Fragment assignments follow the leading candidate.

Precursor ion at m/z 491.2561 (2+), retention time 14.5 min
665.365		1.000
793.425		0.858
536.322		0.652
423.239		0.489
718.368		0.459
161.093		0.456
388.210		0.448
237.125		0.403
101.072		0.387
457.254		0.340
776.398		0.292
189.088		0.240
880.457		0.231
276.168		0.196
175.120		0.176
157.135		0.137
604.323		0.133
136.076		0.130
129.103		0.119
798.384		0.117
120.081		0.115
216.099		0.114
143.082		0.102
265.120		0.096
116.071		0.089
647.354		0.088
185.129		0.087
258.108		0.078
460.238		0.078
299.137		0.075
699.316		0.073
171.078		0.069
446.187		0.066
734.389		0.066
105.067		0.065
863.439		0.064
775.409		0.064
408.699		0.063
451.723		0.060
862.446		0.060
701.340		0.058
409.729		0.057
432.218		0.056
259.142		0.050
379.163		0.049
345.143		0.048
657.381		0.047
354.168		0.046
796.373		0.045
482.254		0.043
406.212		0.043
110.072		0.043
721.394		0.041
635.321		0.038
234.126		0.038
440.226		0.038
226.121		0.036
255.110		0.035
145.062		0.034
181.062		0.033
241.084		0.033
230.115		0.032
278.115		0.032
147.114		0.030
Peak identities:
* 175.12 = y1
* 276.17 = y2
* 423.24 = y3
* 536.32 = y4
* 665.37 = y5
* 793.43 = y6
* 880.46 = y7
* 189.09 = b2
* 446.19 = b4
* 259.14 = y2-17
* 406.21 = y3-17
* 647.35 = y5-18
* 775.41 = y6-18
* 776.40 = y6-17
* 388.21 = y6-18^2
* 862.45 = y7-18
* 432.22 = y7-17^2
* 171.08 = b2-18
* 299.14 = b3-18
* 161.09 = a2
* 482.25 = p-18^2
* 216.10 = int SQ
* 230.12 = int QE-28
* 258.11 = int QE
* 345.14 = int SQE
* 101.07 = immonium Q
* 120.08 = immonium F
Leading candidate: TSQELFTR
Conf.: confident
PTMs: none | Theoretical neutral mass: 980.4927 Da | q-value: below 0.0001 | Protein: Branched-chain-amino-acid aminotransferase (ilvE, A0A8S0WG78) | Observed mass: 980.498 Da
Probable second peptide in the scan: TYNFPQGR/2 at m/z 491.74, with b2 265.12, b3 379.16, y4 457.25, y5 604.32, y6 718.37

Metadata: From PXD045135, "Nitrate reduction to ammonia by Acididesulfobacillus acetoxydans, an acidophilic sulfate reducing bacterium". Sample from Acididesulfobacillus acetoxydans. Conditions of this sample: strain: DSM 29876; material: cells; medium: anoxic basal medium with glycerol and yeast extract; time: mid-exponential phase; treatment: nitrate as electron acceptor (20 mM nitrate). Protease for the digest: trypsin. The instrument in this experiment was Orbitrap Exploris 480; ions were fragmented by HCD.